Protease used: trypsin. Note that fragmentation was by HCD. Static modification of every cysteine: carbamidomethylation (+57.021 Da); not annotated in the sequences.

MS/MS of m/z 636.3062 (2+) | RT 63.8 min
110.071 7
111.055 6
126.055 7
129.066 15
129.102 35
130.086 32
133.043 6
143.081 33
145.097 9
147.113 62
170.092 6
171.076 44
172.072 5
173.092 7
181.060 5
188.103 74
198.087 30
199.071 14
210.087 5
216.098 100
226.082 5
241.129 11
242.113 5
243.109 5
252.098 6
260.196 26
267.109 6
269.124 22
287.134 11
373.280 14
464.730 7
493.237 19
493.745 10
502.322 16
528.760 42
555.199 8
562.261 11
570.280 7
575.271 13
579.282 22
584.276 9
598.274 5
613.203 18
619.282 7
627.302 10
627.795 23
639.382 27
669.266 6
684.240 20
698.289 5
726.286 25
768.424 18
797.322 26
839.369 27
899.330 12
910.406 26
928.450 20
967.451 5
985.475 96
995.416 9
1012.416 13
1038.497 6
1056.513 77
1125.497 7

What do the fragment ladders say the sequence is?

Taking the precursor at m/z 636.3062 with its charge of 2+, we get a neutral mass of 1270.598 Da.

The y ladder begins at 19.018 (water plus a proton) and is read from the C-terminus:
y1 147.113: +128.095 = K
y2 260.196: +113.083 = L/I
y3 373.280: +113.084 = L/I
y4 502.322: +129.042 = E
y5 639.382: +137.060 = H
y6 768.424: +129.042 = E
y7 928.450: +160.026 = C(+57.02)
y8 985.475: +57.025 = G
y9 1056.513: +71.038 = A
The gap from the last y ion to the whole peptide (MH+) is 215.09, which corresponds to maybe N + T, or Q + S; order not shown

Beginning at a proton (1.007), read the b ions from the N-terminus:
b2 216.098: +215.091 = maybe N + T, or Q + S; order not shown
b3 287.134: +71.036 = A
b? 899.330: +612.196 = a gap (residues unknown)
b? 1012.416: +113.086 = L/I
b? 1125.497: +113.081 = L/I
Last b ion to MH+ minus water: 128.10 = K

The steps fix <gap 215.091>AGCEHELLK, where a mass stands for residues that they leave open. Mass does not tell L from I, so L stands for either.

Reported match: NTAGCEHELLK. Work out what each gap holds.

215.091 Da is NT, whose residues add up to 215.091.
Its calculated mass is 1270.598 Da, and the precursor gives 1270.598.

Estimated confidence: 0.99
Peaks accounted for: immonium H (110.071), AG internal (129.066), y1-H2O (129.102), y1-NH3 (130.086), immonium C(cam) (133.043), TA-CO internal (145.097), y1 (147.113), TA internal (173.092), a2 (188.103), b2-H2O (198.087), b2-NH3 (199.071), b2 (216.098), y2 (260.196), EH internal (267.109), b3-H2O (269.124), b3 (287.134), y3 (373.280), y7²⁺ (464.730), y8²⁺ (493.237), y4 (502.322), y9²⁺ (528.760), y10-H2O²⁺ (570.280), y10²⁺ (579.282), precursor-H2O²⁺ (627.302), precursor-NH3²⁺ (627.795), y5 (639.382), y6 (768.424), b8 (899.330), y7 (928.450), y8 (985.475), b9 (1012.416), y9-H2O (1038.497), y9 (1056.513), b10 (1125.497)